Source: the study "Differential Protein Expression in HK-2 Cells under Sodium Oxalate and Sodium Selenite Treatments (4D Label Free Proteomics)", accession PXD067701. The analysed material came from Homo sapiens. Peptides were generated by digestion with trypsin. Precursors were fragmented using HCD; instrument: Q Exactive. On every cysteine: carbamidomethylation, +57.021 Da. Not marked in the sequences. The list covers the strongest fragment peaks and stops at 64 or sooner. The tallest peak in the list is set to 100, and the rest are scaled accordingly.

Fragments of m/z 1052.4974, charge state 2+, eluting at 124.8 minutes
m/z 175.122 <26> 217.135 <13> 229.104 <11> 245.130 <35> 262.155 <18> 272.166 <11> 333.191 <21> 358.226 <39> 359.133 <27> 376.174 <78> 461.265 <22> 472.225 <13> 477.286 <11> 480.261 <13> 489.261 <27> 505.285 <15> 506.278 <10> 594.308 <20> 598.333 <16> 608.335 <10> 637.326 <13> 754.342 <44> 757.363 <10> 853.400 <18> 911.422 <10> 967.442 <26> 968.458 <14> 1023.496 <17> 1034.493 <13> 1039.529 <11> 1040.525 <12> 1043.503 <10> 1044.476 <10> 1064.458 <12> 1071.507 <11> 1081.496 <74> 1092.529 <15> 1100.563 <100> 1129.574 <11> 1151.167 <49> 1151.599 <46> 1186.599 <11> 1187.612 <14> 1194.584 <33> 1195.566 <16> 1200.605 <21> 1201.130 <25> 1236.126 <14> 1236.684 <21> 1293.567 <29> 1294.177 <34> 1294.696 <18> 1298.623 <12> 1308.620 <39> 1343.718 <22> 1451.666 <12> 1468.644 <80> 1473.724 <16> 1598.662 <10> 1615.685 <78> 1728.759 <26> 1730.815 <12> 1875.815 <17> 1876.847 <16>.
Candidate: MPFLFCNINNVCNFASR
Certainty: 99%
Modifications: only the fixed ones | Chemical formula: C92H138N26O25S3 | Precursor error: +14.9 ppm | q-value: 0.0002 | From protein: Collagen alpha-1(IV) chain (COL4A1, P02462) | Protein positions: 1500-1516 | Taxon: Homo sapiens | Order not shown by the fragments: M1-P2
Interpreted peaks:
m/z 175.122 <26>[y1] 217.135 <13>[?] 229.104 <11>[b2] 245.130 <35>[y2-NH3] 262.155 <18>[y2] 272.166 <11>[?] 333.191 <21>[y3] 358.226 <39>[?] 359.133 <27>[?] 376.174 <78>[b3] 461.265 <22>[a4] 472.225 <13>[?] 477.286 <11>[?] 480.261 <13>[y4] 489.261 <27>[b4] 505.285 <15>[int PFLF] 506.278 <10>[?] 594.308 <20>[y5] 598.333 <16>[?] 608.335 <10>[?] 637.326 <13>[?] 754.342 <44>[y6] 757.363 <10>[?] 853.400 <18>[y7] 911.422 <10>[?] 967.442 <26>[y8] 968.458 <14>[?] 1023.496 <17>[b8] 1034.493 <13>[?] 1039.529 <11>[?] 1040.525 <12>[?] 1043.503 <10>[prec-H2O(2+)] 1044.476 <10>[?] 1064.458 <12>[y9-NH3] 1071.507 <11>[?] 1081.496 <74>[y9] 1092.529 <15>[?] 1100.563 <100>[?] 1129.574 <11>[?] 1151.167 <49>[?] 1151.599 <46>[?] 1186.599 <11>[?] 1187.612 <14>[?] 1194.584 <33>[y10] 1195.566 <16>[?] 1200.605 <21>[?] 1201.130 <25>[?] 1236.126 <14>[?] 1236.684 <21>[?] 1293.567 <29>[?] 1294.177 <34>[?] 1294.696 <18>[?] 1298.623 <12>[?] 1308.620 <39>[y11] 1343.718 <22>[?] 1451.666 <12>[?] 1468.644 <80>[y12] 1473.724 <16>[?] 1598.662 <10>[?] 1615.685 <78>[?] 1728.759 <26>[?] 1730.815 <12>[?] 1875.815 <17>[?] 1876.847 <16>[?].